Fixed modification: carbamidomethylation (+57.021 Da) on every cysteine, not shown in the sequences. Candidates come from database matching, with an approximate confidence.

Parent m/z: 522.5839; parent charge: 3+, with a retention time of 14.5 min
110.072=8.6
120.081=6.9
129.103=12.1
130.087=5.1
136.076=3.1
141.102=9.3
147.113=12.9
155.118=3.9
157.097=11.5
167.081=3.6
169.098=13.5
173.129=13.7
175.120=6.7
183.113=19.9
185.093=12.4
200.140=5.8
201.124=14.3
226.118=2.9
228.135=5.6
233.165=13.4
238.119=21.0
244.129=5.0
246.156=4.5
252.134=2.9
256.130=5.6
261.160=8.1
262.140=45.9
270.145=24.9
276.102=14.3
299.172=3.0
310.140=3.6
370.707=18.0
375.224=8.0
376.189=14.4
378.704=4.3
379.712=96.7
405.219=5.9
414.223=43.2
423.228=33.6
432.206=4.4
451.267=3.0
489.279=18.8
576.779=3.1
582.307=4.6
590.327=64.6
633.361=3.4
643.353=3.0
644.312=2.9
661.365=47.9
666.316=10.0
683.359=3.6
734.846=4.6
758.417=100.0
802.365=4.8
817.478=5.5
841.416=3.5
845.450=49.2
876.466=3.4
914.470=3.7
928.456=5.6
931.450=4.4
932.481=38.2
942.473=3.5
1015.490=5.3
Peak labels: 175.12 [y1 +R] | 451.27 [y3 +YL] | 582.31 [y4 +M] | 683.36 [y5 +T] | 841.42 [y7 +GT] | 928.46 [y8 +S] | 1015.49 [y9 +S] | 576.78 [y10++ +H] | 734.85 [y13++ +STQ] | 185.09 [b2 +PS] | 167.08 [b2-H2O] | 157.10 [a2] | 110.07 [H immonium] | 136.08 [Y immonium]
Top hit: PSTQHSSGTTMYLR, 0.90
Modifications: none
Molecular formula: C65H104N20O23S
Explained intensity: 8%
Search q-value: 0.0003
Protein: Cubilin (cubn, A0A8M9PME6)
Organism: Danio rerio
Precursor neutral mass: 1564.730 Da
Residues the ladder does not order: T3-Q4, G8-T9, Y12-L13

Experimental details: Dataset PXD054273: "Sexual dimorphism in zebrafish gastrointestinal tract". The specimen is from Danio rerio. Sample conditions: material: gastrointestinal tract. The enzyme used for digestion was trypsin. Spectra were recorded on Q Exactive HF using HCD fragmentation.